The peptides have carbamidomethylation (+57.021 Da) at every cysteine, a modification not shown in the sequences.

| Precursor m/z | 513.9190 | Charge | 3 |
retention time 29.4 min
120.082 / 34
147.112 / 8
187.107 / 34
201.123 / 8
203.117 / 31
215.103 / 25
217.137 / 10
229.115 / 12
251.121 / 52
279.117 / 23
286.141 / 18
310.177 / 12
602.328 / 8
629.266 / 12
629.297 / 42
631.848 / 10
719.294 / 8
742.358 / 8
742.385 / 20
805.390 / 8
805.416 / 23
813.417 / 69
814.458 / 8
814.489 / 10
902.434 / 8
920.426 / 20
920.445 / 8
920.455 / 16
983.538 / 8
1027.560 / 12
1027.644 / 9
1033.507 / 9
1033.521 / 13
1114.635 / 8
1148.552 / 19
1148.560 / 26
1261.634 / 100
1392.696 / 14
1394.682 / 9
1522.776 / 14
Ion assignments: y(1) 147.112, y(7) 805.416, y(8) 920.426, y(9) 1033.521, y(10) 1148.552, y(11) 1261.634, y(12) 1392.696, b(2) 279.117, y(8)-H2O 902.434, a(2) 251.121, int. LDG 286.141, imm(F) 120.082
Hits:
  FMIDLDGTENKEK, 99%
Molecular formula: C66H106N16O24S; Precursor mass error: +4.2 ppm; Share of listed intensity explained: 42%; Source protein: Enolase (ENO1_1, A0A095AJN4); Protein positions: 93-105; Observed mass: 1538.735 Da; Order not shown by the fragments: G7-E12

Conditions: This sample is of Schistosoma haematobium origin. The sample: strain: Egyptian strain. Protease used: trypsin. The instrument was TripleTOF 5600.